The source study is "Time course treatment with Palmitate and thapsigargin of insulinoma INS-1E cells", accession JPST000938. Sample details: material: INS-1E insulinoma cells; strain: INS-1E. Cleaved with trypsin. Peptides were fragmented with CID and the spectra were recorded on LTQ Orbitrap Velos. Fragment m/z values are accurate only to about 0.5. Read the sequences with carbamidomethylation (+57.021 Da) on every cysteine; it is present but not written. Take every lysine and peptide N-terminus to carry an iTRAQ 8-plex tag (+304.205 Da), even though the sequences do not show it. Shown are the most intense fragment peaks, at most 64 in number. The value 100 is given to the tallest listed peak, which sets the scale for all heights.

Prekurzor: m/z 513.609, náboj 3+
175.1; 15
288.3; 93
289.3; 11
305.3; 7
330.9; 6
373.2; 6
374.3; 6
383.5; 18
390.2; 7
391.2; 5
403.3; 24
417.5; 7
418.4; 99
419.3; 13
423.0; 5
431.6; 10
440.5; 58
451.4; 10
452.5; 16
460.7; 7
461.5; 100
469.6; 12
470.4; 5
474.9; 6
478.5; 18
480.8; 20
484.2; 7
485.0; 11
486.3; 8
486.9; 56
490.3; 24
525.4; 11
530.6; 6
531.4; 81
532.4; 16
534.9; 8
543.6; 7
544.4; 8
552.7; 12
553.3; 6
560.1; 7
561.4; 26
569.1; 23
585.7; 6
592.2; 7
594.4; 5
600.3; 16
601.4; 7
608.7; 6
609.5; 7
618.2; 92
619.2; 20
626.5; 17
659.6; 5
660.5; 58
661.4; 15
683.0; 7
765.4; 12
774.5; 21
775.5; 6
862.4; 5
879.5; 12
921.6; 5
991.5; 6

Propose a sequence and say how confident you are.
LLENM(ox)QSDLR (very strong)

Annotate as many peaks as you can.
461.5 b_5++, 418.4 b_1+, 288.3 y_2+, 531.4 b_2+, 440.5 y_7++, 660.5 b_3+, 561.4 y_9++, 490.3 y_4+, 403.3 y_3+, 569.1 b_7++, 774.5 b_4+, 383.5 y_6++, 626.5 b_8++, 452.5 b_5-H2O++, 532.4 b_2+ 13C, 661.4 b_3+ 13C, 175.1 y_1+, 419.3 b_1+ 13C, 765.4 y_6+, 879.5 y_7+, 525.4 b_6++, 683.0 b_9++, 991.5 y_8-NH3+, 775.5 b_4+ 13C, 921.6 b_5+, 862.4 y_7-NH3+

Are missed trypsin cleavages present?
There are none.

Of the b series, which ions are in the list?
b1, b2, b3, b4, b5, b6, b7, b8 and b9.

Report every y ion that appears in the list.
y1, y2, y3, y4, y6, y7 and y9.

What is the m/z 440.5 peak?
Ion y_7++ is the peak at m/z 440.5: the last 7 residues (NMQSDLR), charge 2+.